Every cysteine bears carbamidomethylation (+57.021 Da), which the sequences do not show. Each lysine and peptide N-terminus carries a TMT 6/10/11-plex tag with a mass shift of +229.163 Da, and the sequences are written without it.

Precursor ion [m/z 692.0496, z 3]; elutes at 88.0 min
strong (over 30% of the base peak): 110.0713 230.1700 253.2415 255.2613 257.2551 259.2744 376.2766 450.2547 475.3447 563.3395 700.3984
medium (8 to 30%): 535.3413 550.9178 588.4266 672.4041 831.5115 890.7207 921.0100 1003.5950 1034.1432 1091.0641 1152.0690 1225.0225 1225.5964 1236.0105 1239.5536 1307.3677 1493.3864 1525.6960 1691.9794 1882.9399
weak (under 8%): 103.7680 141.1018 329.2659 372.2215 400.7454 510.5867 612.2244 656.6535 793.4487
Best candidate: GYLHNQEATNEIVK
ID confidence: 99%
Modifications: only the fixed ones | Elemental formula: C86[13C]8H150N22[15N]2O28 | Calculated mass: 2073.1260 Da | Matched intensity: 42% | Bond coverage: 8 of 13 | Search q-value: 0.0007 | From protein: Uncharacterized protein (MGAL_10B016429, A0A8B6CE69) | Taxon: Mytilus galloprovincialis | Observed mass: 2073.127 Da | Residues the ladder does not order: G1-Y2, N5-E7, A8-T9, N10-E11
Matched peaks: 376.28 [y1], 475.34 [y2], 588.43 [y3], 831.51 [y5], 1003.60 [y7], 450.25 [b2], 563.34 [b3], 700.40 [b4], 535.34 [a3], 672.40 [a4], 110.07 [imm. H], 230.17 [cleaved tag]

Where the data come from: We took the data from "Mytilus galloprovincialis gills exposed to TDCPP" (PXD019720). The material is from Mytilus galloprovincialis. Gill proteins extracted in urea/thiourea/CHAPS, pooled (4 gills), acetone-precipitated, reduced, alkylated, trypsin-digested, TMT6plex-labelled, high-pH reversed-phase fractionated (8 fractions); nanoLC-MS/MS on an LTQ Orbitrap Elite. Recorded for this sample: run type: fraction series; material: gills; mixed conditions: control, solvent control (acetone) and TDCPP 10 µg/L at 7 and 28 days; extract: high pH reversed-phase peptide fraction; fraction: fraction 3. The protein sample was treated with trypsin for digestion. Mass spectrometer used: LTQ Orbitrap Elite.